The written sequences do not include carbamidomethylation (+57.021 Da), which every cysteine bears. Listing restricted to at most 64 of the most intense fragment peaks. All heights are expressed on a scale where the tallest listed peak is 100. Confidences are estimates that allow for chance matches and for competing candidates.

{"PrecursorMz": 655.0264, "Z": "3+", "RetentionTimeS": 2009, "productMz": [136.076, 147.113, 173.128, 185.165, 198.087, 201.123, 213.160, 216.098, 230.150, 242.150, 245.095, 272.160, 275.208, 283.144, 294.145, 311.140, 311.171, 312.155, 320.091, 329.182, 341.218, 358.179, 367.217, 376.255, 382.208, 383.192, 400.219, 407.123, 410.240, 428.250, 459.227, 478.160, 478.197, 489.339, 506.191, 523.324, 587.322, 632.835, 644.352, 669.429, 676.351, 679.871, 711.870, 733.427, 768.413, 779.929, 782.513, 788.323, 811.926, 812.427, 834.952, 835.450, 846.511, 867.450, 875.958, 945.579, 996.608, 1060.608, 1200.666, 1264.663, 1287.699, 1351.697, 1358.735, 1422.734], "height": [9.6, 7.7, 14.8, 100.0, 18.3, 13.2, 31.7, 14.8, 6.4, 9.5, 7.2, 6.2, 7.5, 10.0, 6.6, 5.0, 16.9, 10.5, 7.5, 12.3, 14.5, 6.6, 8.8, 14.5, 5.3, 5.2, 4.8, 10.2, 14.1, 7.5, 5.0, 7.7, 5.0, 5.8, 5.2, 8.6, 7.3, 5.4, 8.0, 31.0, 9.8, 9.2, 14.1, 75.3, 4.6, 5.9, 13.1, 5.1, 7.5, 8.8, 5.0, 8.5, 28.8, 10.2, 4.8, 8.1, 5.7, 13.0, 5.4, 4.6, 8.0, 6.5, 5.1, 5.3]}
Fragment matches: 185.165 (a2), 733.427 (y6), 213.160 (b2), 669.429 (y6-CH4SO), 846.511 (y7), 198.087 (QS-H2O internal), 311.171 (IQS-H2O internal), 173.128 (SI-CO internal), 216.098 (QS internal), 341.218 (b3), 376.255 (y3), 410.240 (b4-H2O), 711.870 (y13++), 201.123 (SI internal), 782.513 (y7-CH4SO), 1060.608 (y9), 329.182 (IQS internal), 867.450 (y16-NH3++), 407.123 (SGM(+15.99)D internal), 676.351 (y12++), 242.150 (IQ internal), 679.871 (y13-CH4SO++), 367.217 (y6++), 812.427 (y15++ M+1), 523.324 (b5-H2O), 945.579 (y8), 1287.699 (y12-CH4SO), 644.352 (y12-CH4SO++), 147.113 (y1), 428.250 (b4), 320.091 (GM(+15.99)D internal), 275.208 (y2), 811.926 (y15++), 587.322 (PM(+15.99)ITK internal), 245.095 (PM(+15.99) internal), 358.179 (LPM(+15.99) internal), 1351.697 (y12), 230.150 (TK internal), 272.160 (SIA internal), 779.929 (y15-CH4SO++), 489.339 (y4), 996.608 (y9-CH4SO), 1200.666 (y11-CH4SO), 632.835 (y11++), 1422.734 (y13), 1358.735 (y13-CH4SO), 459.227 (PM(+15.99)IT internal), 400.219 (QSIA internal), 875.958 (y16++), 768.413 (y14++), 1264.663 (y11)
Leading candidate: VIQSIASGM(+15.99)DVLPM(+15.99)ITKK
Assignment confidence: firm
Modifications: oxidation on M9 and oxidation on M14
Chemical formula: C85H151N21O27S2
Calculated monoisotopic mass: 1962.0530 Da
Mass error: +2.2 ppm
From protein: L-threonine 3-dehydrogenase Tdh (tdh, L7VMY8)
Protein positions: 355-372
Neutral mass: 1962.057 Da

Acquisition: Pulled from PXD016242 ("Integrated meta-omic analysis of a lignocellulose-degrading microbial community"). Conditions of this sample: organism: SEM1b microbial consortium (Ruminiclostridium thermocellum, Coprothermobacter proteolyticus, Methanothermobacter thermautotrophicus and others); material: cells from culture; medium: spruce cellulose medium; time: 23 h. For digestion, trypsin was used. Tandem mass spectra were obtained on Q Exactive by means of HCD fragmentation.